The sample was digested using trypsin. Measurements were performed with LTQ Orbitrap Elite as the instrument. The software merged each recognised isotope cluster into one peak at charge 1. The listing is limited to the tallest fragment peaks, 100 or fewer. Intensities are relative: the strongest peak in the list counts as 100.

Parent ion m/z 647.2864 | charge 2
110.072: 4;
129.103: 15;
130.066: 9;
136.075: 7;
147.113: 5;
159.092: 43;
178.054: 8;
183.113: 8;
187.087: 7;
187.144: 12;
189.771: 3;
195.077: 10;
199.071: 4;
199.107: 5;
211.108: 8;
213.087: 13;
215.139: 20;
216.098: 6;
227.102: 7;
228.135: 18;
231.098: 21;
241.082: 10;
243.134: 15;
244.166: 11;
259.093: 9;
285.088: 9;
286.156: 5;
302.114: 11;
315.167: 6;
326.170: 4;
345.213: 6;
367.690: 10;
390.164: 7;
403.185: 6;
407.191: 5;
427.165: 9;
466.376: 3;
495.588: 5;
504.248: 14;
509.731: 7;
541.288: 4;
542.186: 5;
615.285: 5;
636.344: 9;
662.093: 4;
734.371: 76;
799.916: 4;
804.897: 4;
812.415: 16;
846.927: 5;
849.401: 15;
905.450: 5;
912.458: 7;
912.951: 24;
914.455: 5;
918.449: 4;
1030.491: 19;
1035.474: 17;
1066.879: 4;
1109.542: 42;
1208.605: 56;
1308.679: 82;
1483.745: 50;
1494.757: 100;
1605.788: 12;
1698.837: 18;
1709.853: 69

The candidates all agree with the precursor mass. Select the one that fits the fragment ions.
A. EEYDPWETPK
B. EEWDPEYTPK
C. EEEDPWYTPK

B; EEWDPEYTPK. The b and y ion matches total 5 for A, 8 for B and 5 for C.

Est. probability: 0.99
Matched peaks: 129.10 (y1-H2O); 136.08 (immonium Y); 147.11 (y1); 159.09 (immonium W); 231.10 (a2); 241.08 (b2-H2O); 244.17 (y2); 259.09 (b2); 345.21 (y3); 367.69 (y6++); 390.16 (int. PEY); 427.17 (b3-H2O); 509.73 (y8-NH3++); 542.19 (b4-H2O); 734.37 (y6); 849.40 (y7); 1035.47 (y8)